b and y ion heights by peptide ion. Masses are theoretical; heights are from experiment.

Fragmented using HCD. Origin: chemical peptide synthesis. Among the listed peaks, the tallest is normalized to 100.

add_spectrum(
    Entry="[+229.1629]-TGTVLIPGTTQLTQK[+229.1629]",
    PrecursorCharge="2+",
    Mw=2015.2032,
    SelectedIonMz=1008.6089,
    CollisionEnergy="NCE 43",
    data=[(588.36,100,"b4"),(701.44,87,"b5"),(489.29,75,"b3"),(376.28,29,"y1"),(605.38,23,"y3"),(814.52,20,"b6"),(504.33,19,"y2"),(1202.69,19,"y9"),(331.22,15,"b1"),(388.24,15,"b2"),(718.47,10,"y4"),(846.52,4,"y5"),(947.57,3,"y6"),(1105.64,3,"y8"),(1048.62,2,"y7"),(1315.78,2,"y10")]
)

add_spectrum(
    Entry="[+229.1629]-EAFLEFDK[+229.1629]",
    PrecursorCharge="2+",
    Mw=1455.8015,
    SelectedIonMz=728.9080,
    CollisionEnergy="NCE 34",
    data=[(376.28,100,"y1"),(359.21,45,"b1"),(577.32,42,"b3"),(1081.54,39,"b7"),(430.25,37,"b2"),(638.37,32,"y3"),(819.45,32,"b5"),(690.40,29,"b4"),(767.41,28,"y4"),(1098.60,21,"y7"),(880.50,19,"y5"),(1027.57,16,"y6"),(491.30,15,"y2"),(966.51,8,"b6")]
)

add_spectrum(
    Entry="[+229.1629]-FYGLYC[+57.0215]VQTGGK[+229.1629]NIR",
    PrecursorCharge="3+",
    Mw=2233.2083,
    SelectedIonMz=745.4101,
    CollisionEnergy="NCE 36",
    data=[(710.41,100,"b4"),(873.47,70,"b5"),(929.50,68,"y14^2"),(175.12,57,"y1"),(377.24,50,"b1"),(1033.50,48,"b6"),(597.32,41,"b3"),(1102.65,41,"y8"),(974.59,40,"y7"),(1030.56,39,"b14^2"),(847.96,33,"y13^2"),(540.30,27,"b2"),(762.91,27,"y11^2"),(1361.75,24,"y10"),(1132.57,20,"b7"),(1201.72,20,"y9"),(681.38,19,"y10^2"),(601.36,18,"y9^2"),(551.83,16,"y8^2"),(487.80,14,"y7^2"),(974.01,13,"b13^2"),(1260.63,11,"b8"),(1524.82,10,"y11"),(402.25,9,"y3"),(819.45,9,"y12^2"),(288.20,8,"y2"),(816.53,7,"y5"),(437.28,5,"y6^2"),(408.77,4,"y5^2")]
)